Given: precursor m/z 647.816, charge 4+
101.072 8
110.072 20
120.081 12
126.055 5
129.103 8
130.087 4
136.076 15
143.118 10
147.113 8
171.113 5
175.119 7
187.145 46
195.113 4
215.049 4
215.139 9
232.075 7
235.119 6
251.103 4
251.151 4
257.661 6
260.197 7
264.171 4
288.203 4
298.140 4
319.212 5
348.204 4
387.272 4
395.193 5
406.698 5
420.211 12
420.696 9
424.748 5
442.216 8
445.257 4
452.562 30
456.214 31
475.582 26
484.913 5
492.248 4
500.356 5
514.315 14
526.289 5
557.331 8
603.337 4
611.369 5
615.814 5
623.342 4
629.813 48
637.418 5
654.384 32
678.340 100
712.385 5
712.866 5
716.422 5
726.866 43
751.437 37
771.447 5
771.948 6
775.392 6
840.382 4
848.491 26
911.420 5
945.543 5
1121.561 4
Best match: AC(cam)VVHGSDLK(gg)DMTSEQLDDILK (90%)
Mods: carbamidomethylation on C2 and a diglycine remnant of ubiquitin on K10
Explained intensity: 16%
Backbone bonds with an ion: 6 of 21
Source protein: Sodium/potassium-transporting ATPase subunit alpha-1 (ATP1A1, P05023)
Residues: 662-683
Taxon: Homo sapiens
Observed mass: 2587.235 Da
Labelled peaks: 187.145 = y_3^2+, 110.072 = immonium H, 129.103 = y_1-18, 147.113 = y_1, 101.072 = immonium Q, 260.197 = y_2, 232.075 = b_2, 716.422 = y_6, 130.087 = y_1-17, 603.337 = y_5
Further peaks fit a co-eluting peptide: GALHPGC(cam)FAPLHPPPPPPPPPAELK (4+, m/z 648.60): 557.331 = y_5, 654.384 = y_6, 751.437 = y_7, 840.382 = b_8, 848.491 = y_8, 911.420 = b_9, 945.543 = y_9, 1121.561 = b_11

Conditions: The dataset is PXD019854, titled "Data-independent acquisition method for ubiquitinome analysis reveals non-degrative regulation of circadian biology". The sample was prepared from Homo sapiens. Experimental condition: strain: U2OS; material: cells; treatment: MG132 (proteasome inhibitor); dose: 10 µM; time: 4 h; medium: DMEM with 10% fetal bovine serum; extract: diGly (K-ε-GG) antibody enrichment; fraction: pool P2. The sample was digested using trypsin. Precursors were fragmented using HCD; instrument: Q Exactive.